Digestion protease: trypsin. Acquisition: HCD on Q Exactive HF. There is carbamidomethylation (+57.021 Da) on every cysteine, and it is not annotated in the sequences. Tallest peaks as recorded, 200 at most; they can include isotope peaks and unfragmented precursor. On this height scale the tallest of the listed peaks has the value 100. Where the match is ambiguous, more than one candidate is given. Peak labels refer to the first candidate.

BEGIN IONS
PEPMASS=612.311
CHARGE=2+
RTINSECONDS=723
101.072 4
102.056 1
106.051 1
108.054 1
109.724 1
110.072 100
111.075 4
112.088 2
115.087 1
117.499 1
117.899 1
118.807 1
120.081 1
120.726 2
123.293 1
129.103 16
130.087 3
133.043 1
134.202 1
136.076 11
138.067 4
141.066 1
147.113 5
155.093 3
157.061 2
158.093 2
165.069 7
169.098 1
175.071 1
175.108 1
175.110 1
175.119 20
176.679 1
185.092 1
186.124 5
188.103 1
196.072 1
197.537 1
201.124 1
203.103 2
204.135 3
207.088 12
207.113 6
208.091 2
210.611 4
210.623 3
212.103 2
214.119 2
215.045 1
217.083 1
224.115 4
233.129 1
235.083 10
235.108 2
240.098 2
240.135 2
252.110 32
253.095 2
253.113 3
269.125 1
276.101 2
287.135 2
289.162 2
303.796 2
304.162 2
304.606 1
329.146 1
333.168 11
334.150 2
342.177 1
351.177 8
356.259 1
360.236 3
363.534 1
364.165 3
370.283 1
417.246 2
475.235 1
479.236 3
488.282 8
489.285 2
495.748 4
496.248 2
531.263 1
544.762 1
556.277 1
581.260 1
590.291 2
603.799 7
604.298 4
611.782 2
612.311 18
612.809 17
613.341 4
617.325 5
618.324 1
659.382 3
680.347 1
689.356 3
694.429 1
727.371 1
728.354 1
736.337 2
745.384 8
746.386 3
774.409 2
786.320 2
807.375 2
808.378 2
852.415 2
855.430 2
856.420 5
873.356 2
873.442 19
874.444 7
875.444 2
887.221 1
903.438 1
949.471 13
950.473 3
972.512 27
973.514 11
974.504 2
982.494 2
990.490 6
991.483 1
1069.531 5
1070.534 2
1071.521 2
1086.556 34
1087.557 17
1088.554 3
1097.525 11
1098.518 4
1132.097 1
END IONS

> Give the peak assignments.
175.119 = y1 +R, 304.162 = y2 +E, 417.246 = y3 +L, 488.282 = y4 +A, 617.325 = y5 +E, 745.384 = y6 +Q, 873.442 = y7 +Q, 972.512 = y8 +V, 1086.556 = y9 +N, 252.110 = b2 +HN, 351.177 = b3 +V, 479.236 = b4 +Q, 736.337 = b6 +QE, 807.375 = b7 +A, 158.093 = y1-NH3, 287.135 = y2-NH3, 727.371 = y6-H2O, 728.354 = y6-NH3, 855.430 = y7-H2O, 856.420 = y7-NH3, 1069.531 = y9-NH3, 235.083 = b2-NH3, 333.168 = b3-H2O, 334.150 = b3-NH3, 903.438 = b8-NH3, 224.115 = a2, 603.799 = precursor-NH3²⁺, 612.311 = precursor²⁺, 186.124 = internal NV-CO, 214.119 = internal NV, 329.146 = internal QEA, 342.177 = internal NVQ, 101.072 = imm. Q, 102.056 = imm. E, 110.072 = imm. H, 112.088 = imm. R-NH3, 111.075 = imm. H 13C, 253.113 = b2 13C, 489.285 = y4 13C, 604.298 = precursor-NH3²⁺ 13C, 612.809 = precursor²⁺ 13C, 618.324 = y5 13C, 746.386 = y6 13C, 808.378 = b7 13C, 874.444 = y7 13C, 875.444 = y7 13C2, 973.514 = y8 13C, 1070.534 = y9-NH3 13C, 1087.557 = y9 13C, 1088.554 = y9 13C2

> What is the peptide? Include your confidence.
- HNVQQEALER - very high

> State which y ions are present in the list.
y1, y2, y3, y4, y5, y6, y7, y8 and y9.

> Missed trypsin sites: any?
No, none.

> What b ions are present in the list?
b2, b3, b4, b6 and b7.